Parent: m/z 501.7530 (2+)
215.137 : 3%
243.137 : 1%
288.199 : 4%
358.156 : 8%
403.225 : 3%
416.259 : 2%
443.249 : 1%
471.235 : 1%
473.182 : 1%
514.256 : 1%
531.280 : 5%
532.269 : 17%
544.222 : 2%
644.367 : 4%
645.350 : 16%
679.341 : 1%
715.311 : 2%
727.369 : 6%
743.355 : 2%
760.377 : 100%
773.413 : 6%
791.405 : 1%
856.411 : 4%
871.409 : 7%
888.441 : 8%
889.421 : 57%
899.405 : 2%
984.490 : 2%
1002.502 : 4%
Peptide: LEDIEDIR
Confidence: 0.99
Elemental formula: C42H71N11O17
Precursor mass error: -11.5 ppm
Cleavages seen: 6 of 7
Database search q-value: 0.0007
Protein match: acetylglutamate kinase (PDIGIT_LOCUS1406, A0A9W4U2T4)
Residues: 347-354
Taxon: Periconia digitata
Precursor neutral mass: 1001.491 Da
Order taken from the database: I7-R8
Peak labels: 760.377 [y6], 889.421 [y7], 532.269 [y4], 645.350 [y5], 358.156 [b3], 871.409 [y7-H2O], 288.199 [y2], 1002.502 [precursor], 403.225 [y3], 215.137 [a2], 743.355 [y6-NH3], 715.311 [b6], 473.182 [int(DIED)], 443.249 [a4], 471.235 [b4], 243.137 [b2], 514.256 [y4-H2O]

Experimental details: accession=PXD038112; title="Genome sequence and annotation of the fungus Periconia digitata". The sample material stems from Periconia digitata. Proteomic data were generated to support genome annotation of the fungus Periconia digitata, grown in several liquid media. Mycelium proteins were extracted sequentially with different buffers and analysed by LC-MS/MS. Recorded for this sample: strain: Y3 (CNCM I-4278); material: mycelium. Protease used: trypsin. The mass spectrometer used for acquisition was timsTOF Pro.